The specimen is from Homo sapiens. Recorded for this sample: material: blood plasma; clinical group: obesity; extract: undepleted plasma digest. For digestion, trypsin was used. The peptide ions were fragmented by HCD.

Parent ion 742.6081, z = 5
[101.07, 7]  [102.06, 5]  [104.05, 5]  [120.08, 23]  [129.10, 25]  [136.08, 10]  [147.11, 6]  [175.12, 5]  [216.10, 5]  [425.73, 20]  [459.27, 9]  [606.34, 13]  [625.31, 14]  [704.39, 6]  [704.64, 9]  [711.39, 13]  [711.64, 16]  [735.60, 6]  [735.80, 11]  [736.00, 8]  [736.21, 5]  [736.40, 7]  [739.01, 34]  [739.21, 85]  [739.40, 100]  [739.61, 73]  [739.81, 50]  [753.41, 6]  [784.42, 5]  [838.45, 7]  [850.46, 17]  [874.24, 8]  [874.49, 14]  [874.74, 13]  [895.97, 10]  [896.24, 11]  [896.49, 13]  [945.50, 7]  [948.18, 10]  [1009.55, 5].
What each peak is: y1 +R 175.12 | y4 +GQV 459.27 | y5 +F 606.34 | y6 +F 753.41 | y7 +P 850.46 | y7++ 425.73 | y14++ 838.45 | y15++ +D 895.97 | y16++ +V 945.50 | y17++ +K 1009.55 | y20+++ +SFV 784.42 | b2 +QS 216.10 | a1 101.07 | parent-H2O^5 739.01 | parent-NH3^5 739.21 | imm(E) 102.06 | imm(F) 120.08 | parent-NH3^5 iso1 739.40 | parent-NH3^5 iso2 739.61 | parent-NH3^5 iso3 739.81
Suggested sequence: QSSEITRTITKLSFVKVDSHFRQGIPFFGQVR [90%]
Formula: C168H266N48O47; Theoretical neutral mass: 3707.9900 Da; Precursor mass error: +3.8 ppm; Explained intensity: 70%; Cleavages seen: 11 of 31; Protein: Alpha-2-macroglobulin (A2M, P01023); Organism: Homo sapiens; Precursor neutral mass: 3708.004 Da